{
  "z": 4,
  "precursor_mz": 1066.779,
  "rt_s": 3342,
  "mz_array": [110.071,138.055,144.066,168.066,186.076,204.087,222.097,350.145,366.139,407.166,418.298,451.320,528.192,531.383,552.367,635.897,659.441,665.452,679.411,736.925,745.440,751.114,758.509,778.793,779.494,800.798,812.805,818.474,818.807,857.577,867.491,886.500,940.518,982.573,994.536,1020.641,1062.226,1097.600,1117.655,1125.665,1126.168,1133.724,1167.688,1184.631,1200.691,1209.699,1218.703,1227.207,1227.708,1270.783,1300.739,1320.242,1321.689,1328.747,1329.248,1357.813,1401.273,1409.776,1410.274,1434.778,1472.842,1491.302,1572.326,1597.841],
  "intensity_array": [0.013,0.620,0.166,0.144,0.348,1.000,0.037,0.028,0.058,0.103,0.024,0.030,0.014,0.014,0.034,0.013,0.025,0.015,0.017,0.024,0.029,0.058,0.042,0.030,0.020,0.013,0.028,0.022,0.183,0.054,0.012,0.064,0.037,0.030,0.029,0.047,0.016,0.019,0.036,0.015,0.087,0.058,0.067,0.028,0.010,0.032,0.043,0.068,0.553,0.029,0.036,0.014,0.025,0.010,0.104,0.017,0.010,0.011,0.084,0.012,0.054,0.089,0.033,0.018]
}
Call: (tmtpro)-LLQVVYLHSNNITK(tmtpro), glycosylated (about 2013 Da of glycan, composition uncertain), taking the precursor as the M+1 isotope peak
Confidence: 90%
Measured neutral mass: 4263.087 Da
Fragment annotation:
451.320 y1
552.367 y2
665.452 y3
779.494 y4
418.298 b1
531.383 b2
659.441 b3
758.509 b4
857.577 b5
1020.641 b6
1133.724 b7
1270.783 b8
635.897 b8++
1357.813 b9
679.411 b9++
138.055 ox HexNAc fragment
144.066 ox HexNAc fragment
168.066 ox HexNAc-2H2O
186.076 ox HexNAc-H2O
204.087 ox HexNAc
366.139 ox HexHexNAc
528.192 ox Hex2HexNAc
818.474 Y1+++
1227.207 Y1++
1328.747 Y2++
1409.776 Y3++
110.071 Imm-H

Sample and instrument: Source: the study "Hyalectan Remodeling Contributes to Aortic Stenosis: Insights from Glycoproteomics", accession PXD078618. In terms of species, the sample is from Homo sapiens. Recorded for this sample: material: aortic valve leaflet; extract: guanidine HCl extract, glycopeptide enriched (HILIC-Z); multiplexed groups: control valve, noncalcified and calcified regions of diseased valve, pooled reference. Proteolysis was carried out with trypsin. The mass spectrometer used was Orbitrap Ascend, with HCD as the fragmentation method.